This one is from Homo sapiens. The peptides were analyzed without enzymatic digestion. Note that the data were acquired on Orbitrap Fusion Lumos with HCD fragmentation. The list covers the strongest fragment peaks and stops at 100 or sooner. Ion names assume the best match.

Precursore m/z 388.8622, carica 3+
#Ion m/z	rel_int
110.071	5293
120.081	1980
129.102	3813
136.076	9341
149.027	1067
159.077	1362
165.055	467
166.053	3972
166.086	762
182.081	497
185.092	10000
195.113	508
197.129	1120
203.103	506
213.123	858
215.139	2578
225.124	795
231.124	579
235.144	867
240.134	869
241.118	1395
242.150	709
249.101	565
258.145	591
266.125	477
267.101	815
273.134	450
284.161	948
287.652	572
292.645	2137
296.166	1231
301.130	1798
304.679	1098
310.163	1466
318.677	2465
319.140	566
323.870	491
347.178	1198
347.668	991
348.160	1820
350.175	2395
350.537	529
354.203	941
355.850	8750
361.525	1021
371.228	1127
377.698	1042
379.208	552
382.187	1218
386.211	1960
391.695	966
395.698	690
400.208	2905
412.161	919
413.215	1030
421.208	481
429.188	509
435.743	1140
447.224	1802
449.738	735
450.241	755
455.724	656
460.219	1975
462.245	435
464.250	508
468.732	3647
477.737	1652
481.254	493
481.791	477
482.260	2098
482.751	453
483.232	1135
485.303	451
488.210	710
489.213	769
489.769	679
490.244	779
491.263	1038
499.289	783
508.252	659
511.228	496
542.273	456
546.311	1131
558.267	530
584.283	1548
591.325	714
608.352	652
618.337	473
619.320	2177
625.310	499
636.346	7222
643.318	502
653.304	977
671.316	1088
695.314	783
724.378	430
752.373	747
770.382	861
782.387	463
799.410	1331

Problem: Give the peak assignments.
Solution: 166.05 -> y1, 267.10 -> y2, 258.15 -> b2, 371.23 -> b3, 499.29 -> b4, 636.35 -> b5, 318.68 -> b5 2+, 799.41 -> b6, 400.21 -> b6 2+, 449.74 -> b7 2+, 203.10 -> y2-CH4SO, 348.16 -> y3-H2O, 240.13 -> b2-H2O, 241.12 -> b2-NH3, 354.20 -> b3-NH3, 482.26 -> b4-NH3, 618.34 -> b5-H2O, 619.32 -> b5-NH3, 310.16 -> b5-NH3 2+, 782.39 -> b6-NH3, 391.70 -> b6-NH3 2+, 491.26 -> b8-H2O 2+, 608.35 -> a5, 379.21 -> int(LQH), 429.19 -> int(QHY), 508.25 -> int(ELQH), 542.27 -> int(LQHY), 110.07 -> imm(H), 136.08 -> imm(Y), 450.24 -> b7 2+ iso1

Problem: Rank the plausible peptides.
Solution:
  KELQHYVTM[Oxidation] - near certain, 99%